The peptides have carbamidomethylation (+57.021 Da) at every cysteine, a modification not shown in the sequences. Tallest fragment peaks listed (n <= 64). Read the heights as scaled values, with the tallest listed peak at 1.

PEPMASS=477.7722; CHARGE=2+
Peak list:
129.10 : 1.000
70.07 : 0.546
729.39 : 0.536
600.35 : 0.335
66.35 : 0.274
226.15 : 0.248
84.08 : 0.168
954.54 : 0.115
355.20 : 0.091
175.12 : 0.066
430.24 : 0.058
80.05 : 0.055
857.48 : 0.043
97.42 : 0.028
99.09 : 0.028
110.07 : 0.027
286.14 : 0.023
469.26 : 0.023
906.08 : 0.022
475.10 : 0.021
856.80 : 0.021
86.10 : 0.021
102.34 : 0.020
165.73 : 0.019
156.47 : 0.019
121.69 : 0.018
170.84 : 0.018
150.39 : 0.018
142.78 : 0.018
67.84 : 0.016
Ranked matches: {"PKEGLSPAR": "99%"}
Mods: none
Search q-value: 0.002
Species: Nitrososphaera viennensis
Neutral mass: 953.530 Da
Specificity: one end was not made by the enzyme
Residues whose order the peaks leave open: G4-L5, S6-A8
Fragment assignments:
175.12 y1
430.24 y4
600.35 y6
729.39 y7
857.48 y8
226.15 b2
355.20 b3
469.26 parent-NH3++
954.54 parent
70.07 P immonium
84.08 K-NH3 immonium
86.10 L/I immonium

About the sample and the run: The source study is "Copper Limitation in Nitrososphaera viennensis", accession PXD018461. Organism: Nitrososphaera viennensis EN76. Conditions of this sample: strain: EN76; material: cells; treatment: copper limitation (TETA chelator); time: 13 days; extract: TRIzol protein extract. Proteolytic enzyme: trypsin. Run on Q Exactive Plus. The software merged each recognised isotope cluster into one peak at charge 1.